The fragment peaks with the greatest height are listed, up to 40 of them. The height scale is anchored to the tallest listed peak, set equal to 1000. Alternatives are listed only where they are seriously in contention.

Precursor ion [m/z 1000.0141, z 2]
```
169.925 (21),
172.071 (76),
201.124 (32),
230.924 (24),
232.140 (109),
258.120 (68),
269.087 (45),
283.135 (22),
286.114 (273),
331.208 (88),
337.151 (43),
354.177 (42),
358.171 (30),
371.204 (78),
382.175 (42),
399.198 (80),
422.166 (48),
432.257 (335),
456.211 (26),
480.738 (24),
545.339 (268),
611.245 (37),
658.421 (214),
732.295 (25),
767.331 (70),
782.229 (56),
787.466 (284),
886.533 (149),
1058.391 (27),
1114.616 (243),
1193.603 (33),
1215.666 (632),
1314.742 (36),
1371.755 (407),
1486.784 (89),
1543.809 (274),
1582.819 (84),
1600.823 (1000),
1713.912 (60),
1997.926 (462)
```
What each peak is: none made
Rank 1: no peptide assigned
Neutral mass: 1998.014 Da

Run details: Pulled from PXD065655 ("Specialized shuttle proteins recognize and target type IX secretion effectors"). The biological source of the sample is Flavobacterium johnsoniae. Conditions of this sample: strain: CJ1827 (streptomycin-resistant derivative of ATCC 17061); material: cell lysate; medium: Casitone Yeast Extract (CYE); extract: anti-GFP co-immunoprecipitation after DSSO cross-linking. The protease used was trypsin. The peptides were measured on Q Exactive Plus. Where isotope peaks gave a fragment's charge, it was converted to its singly charged m/z.